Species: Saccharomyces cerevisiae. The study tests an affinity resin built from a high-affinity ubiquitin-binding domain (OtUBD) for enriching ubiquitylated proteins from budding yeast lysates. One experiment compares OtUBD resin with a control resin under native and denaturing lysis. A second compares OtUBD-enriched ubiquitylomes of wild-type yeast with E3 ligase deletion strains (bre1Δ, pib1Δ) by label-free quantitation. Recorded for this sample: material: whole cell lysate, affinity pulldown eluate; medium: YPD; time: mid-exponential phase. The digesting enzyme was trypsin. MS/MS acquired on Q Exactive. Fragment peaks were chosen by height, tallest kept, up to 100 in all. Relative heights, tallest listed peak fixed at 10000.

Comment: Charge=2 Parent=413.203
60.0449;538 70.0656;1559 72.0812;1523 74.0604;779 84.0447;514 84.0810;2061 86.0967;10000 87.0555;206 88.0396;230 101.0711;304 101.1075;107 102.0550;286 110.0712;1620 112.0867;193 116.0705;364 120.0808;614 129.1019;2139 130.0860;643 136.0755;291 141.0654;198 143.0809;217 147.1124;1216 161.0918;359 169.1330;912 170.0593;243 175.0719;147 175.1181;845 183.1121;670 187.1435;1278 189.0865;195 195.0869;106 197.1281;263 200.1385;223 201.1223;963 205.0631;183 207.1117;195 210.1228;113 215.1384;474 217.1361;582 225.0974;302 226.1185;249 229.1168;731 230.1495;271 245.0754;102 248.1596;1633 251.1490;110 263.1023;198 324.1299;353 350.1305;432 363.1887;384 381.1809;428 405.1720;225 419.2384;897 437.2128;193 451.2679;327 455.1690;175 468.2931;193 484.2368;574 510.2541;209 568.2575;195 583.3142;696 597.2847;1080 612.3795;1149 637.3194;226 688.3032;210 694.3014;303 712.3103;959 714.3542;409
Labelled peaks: 147.1124 is y1 | 248.1596 is y2 | 363.1887 is y3 | 510.2541 is y4 | 597.2847 is y5 | 712.3103 is y6 | 229.1168 is b2 | 129.1019 is y1-H2O | 130.0860 is y1-NH3 | 230.1495 is y2-H2O | 694.3014 is y6-H2O | 201.1223 is a2 | 263.1023 is int FD | 350.1305 is int DSF | 60.0449 is imm(S) | 74.0604 is imm(T) | 84.0810 is imm(K-NH3) | 86.0967 is imm(L/I) | 88.0396 is imm(D) | 101.1075 is imm(K) | 120.0808 is imm(F)
Assignment: LDSFDTK (0.99)
Mods: none | Backbone bonds with an ion: 6 of 6 | Protein match: Large ribosomal subunit protein bL12m (MNP1, P53163) | Protein's organism: Saccharomyces cerevisiae | Measured neutral mass: 824.391 Da